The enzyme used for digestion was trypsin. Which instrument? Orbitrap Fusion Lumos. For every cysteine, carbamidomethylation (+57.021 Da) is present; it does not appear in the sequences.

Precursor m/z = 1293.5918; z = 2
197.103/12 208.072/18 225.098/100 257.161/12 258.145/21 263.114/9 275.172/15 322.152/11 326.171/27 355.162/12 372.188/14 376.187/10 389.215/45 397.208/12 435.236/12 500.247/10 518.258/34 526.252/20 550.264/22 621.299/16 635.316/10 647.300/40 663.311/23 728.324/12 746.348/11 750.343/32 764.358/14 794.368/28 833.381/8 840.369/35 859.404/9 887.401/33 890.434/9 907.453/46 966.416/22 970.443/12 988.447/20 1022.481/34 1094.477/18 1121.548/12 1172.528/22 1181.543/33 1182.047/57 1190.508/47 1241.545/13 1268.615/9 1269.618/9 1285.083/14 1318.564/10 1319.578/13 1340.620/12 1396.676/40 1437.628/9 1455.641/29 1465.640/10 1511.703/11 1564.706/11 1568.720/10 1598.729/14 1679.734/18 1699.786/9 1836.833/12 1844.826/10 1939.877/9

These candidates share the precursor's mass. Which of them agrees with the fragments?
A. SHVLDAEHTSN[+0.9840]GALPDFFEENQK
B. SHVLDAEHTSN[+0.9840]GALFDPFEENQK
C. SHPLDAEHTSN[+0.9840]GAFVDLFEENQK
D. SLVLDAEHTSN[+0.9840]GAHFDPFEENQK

(C)
Looking at matched b and y ions, we get 9 for A, 9 for B, 31 for C and 7 for D.

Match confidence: 99%
Peak identities: 197.103 = a2 | 225.098 = b2 | 257.161 = y2-H2O | 258.145 = y2-NH3 | 275.172 = y2 | 322.152 = b3 | 326.171 = int. PLD | 372.188 = y3-NH3 | 376.187 = int. DLF | 389.215 = y3 | 397.208 = int. PLDA | 435.236 = b4 | 500.247 = y4-H2O | 518.258 = y4 | 526.252 = int. PLDAE | 550.264 = b5 | 621.299 = b6 | 647.300 = y5 | 663.311 = int. PLDAEH | 750.343 = b7 | 794.368 = y6 | 840.369 = b16(2+) | 859.404 = a8 | 887.401 = b8 | 890.434 = y7-NH3 | 907.453 = y7 | 970.443 = b18(2+) | 988.447 = b9 | 1022.481 = y8 | 1121.548 = y9 | 1181.543 = y21(2+) | 1182.047 = y21(2+) iso1 | 1190.508 = b11 | 1268.615 = y10 | 1269.618 = y10 iso1 | 1285.083 = precursor-NH3(2+) | 1318.564 = b13 | 1319.578 = b13 iso1 | 1396.676 = y12 | 1465.640 = b14 | 1511.703 = y13 | 1564.706 = b15 | 1598.729 = y14 | 1679.734 = b16 | 1699.786 = y15 | 1836.833 = y16 | 1939.877 = b18